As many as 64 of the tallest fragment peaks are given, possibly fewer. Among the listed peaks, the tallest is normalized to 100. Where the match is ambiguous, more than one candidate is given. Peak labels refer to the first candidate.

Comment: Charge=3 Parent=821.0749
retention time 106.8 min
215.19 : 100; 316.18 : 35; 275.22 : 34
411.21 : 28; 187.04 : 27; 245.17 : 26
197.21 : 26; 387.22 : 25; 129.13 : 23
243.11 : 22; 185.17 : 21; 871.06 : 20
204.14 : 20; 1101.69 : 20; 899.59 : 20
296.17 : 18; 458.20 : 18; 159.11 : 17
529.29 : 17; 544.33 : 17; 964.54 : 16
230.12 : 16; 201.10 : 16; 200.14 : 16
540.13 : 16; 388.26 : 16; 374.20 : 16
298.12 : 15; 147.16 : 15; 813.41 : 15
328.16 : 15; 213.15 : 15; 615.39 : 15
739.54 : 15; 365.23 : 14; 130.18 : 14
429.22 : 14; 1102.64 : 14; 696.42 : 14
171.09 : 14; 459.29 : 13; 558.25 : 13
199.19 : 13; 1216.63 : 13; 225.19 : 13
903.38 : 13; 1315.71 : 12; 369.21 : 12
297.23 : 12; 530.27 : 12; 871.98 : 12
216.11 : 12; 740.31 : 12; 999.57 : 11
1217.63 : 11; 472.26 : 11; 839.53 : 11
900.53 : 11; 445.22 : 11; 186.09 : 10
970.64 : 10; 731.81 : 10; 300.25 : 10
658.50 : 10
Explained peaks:
y_1-H2O	129.13
y_1	147.16
y_2	204.14
a_2	215.19
b_2-H2O	225.19
b_2	243.11
y_3	275.22
b_3-H2O	296.17
y_4	374.20
b_4-H2O	411.21
b_4	429.22
y_6	544.33
b_5	558.25
y_7	615.39
y_13++	658.50
b_7-H2O	696.42
y_14++	731.81
y_9	899.59
y_9 M+1	900.53
y_10	970.64
b_10	999.57
y_11	1101.69
y_11 M+1	1102.64
y_12	1216.63
y_12 M+1	1217.63
y_13	1315.71
Interpretation: EIADEVGATLM(ox)VDMAHFAGLVAGK (very high, 99%)
Mods: oxidation on M11 | Elemental formula: C107H173N27O35S2 | Calculated monoisotopic mass: 2460.2029 Da | Error: -0.0 ppm | Matched intensity: 45% | Cleavages seen: 15 of 23 | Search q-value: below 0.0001 | From protein: Serine hydroxymethyltransferase (glyA, A0R2V7) | Organism: Mycolicibacterium smegmatis | Order not shown by the fragments: E1-I2, A3-D4, V6-L10, H16-F17, G19-L20

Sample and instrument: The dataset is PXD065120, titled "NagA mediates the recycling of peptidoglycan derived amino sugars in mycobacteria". Sampled organism(s): Mycolicibacterium smegmatis. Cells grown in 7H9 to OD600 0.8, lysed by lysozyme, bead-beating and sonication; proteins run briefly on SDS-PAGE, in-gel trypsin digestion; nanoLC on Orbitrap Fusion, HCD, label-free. Sample details: material: whole cells; medium: Middlebrook 7H9; time: mid-exponential phase (OD600 0.8); genotype: wild type. Enzyme used for proteolysis: trypsin. Data acquired on Orbitrap Fusion. Fragment tolerance: 0.5 m/z.